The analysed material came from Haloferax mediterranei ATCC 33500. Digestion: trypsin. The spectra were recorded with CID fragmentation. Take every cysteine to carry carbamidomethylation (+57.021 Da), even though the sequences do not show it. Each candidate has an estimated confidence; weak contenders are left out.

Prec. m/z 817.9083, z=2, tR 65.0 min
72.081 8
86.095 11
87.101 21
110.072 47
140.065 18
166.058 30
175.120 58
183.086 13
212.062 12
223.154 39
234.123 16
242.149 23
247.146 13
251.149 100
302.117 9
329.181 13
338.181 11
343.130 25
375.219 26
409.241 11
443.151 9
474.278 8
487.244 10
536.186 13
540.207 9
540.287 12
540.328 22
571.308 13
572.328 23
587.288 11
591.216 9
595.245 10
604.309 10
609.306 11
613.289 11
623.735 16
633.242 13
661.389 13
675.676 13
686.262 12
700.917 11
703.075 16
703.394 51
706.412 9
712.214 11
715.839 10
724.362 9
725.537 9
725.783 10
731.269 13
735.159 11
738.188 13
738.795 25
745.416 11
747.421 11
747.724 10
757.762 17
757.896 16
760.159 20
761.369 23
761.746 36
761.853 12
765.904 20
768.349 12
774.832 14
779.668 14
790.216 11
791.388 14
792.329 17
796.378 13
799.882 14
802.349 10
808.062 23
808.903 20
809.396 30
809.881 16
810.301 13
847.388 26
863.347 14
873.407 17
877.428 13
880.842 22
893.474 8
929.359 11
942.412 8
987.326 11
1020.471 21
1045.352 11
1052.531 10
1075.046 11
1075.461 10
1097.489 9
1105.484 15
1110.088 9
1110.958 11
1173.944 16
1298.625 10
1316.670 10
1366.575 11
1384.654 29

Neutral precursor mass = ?
1633.802 Da, the result of (m/z minus 1.00728) times 2.

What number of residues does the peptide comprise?
Number of residues: 12.

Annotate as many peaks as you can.
175.120 y1; 474.278 y3; 893.474 y6; 1384.654 y10; 761.369 y11++; 251.149 b2; 338.181 b3; 223.154 a2; 808.903 parent-H2O++; 809.396 parent-NH3++; 86.095 imm L/I; 110.072 imm H

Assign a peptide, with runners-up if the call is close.
* LHSQFEYQQWIR: secure

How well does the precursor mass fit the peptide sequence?
The error is +1.2 ppm relative to the theoretical m/z of 817.9073.

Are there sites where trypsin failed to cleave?
None.

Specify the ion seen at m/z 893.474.
For m/z 893.474, the assignment is y6: the last 6 residues (YQQWIR), charge 1+.